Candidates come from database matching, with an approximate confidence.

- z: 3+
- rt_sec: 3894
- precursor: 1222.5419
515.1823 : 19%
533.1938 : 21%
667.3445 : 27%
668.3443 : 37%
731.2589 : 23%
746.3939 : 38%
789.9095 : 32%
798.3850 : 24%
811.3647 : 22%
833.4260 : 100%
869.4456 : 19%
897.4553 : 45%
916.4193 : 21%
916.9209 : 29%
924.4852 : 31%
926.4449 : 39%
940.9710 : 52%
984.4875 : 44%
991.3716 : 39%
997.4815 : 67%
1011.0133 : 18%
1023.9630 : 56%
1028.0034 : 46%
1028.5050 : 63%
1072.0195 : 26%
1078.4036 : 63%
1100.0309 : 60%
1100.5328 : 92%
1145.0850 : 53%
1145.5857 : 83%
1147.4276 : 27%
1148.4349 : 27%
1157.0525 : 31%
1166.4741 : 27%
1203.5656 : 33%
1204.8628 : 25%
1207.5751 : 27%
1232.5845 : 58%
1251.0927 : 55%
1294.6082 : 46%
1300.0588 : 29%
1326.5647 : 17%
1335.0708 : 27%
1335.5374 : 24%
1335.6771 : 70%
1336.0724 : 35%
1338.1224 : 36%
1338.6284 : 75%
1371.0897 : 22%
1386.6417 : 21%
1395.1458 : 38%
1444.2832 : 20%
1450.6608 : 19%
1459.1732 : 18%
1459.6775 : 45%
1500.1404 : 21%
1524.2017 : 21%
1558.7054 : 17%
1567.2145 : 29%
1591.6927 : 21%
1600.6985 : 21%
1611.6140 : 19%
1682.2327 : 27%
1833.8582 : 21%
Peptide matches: {"[Acetyl]-METESEQNSSSTNGSSSSGASSRPQIAQMSLYER": "99%"}
PTMs: acetylation on the N-terminus
Formula: C144H233N45O63S2
Calculated monoisotopic mass: 3664.5853 Da
Error: +5.1 ppm
Share of listed intensity explained: 69%
Protein's organism: Mus musculus
Fragment matches: 515.18: b4-H2O; 533.19: b4; 667.34: y5; 668.34: y11++; 731.26: b6-H2O; 746.39: y12++; 789.91: y13++; 798.39: y6; 833.43: y14++; 897.46: y16++; 926.44: y7; 940.97: y17++; 984.49: y18++; 991.37: b8; 997.48: y8; 1028.00: y19++; 1028.51: y19++ M+1; 1078.40: b9; 1100.03: y21++; 1100.53: y21++ M+1; 1147.43: b10-H2O; 1148.43: b10-H2O M+1; 1157.05: y22++; 1207.58: y23++; 1251.09: y24++; 1294.61: y25++; 1326.56: b26-NH3++; 1335.07: b26++; 1335.68: y11; 1338.12: y26++; 1338.63: y26++ M+1; 1386.64: y27-NH3++; 1395.15: y27++; 1450.66: y28-NH3++; 1459.17: y28++; 1459.68: y28++ M+1; 1500.14: b29++; 1558.71: y30-NH3++; 1567.21: y30++; 1591.69: b31-NH3++; 1611.61: b15

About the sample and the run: This sample is of Mus musculus origin. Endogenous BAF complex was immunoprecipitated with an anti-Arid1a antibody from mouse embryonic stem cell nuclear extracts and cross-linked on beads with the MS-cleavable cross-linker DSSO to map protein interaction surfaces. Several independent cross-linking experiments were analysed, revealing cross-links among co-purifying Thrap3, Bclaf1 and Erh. The sample: strain: mouse embryonic stem cells; material: nuclear extract; treatment: DSSO cross-linking; extract: anti-ARID1A immunoprecipitation, high-pH reversed-phase fractionated. Digestion enzyme: trypsin. Acquired on Orbitrap Fusion Lumos with CID.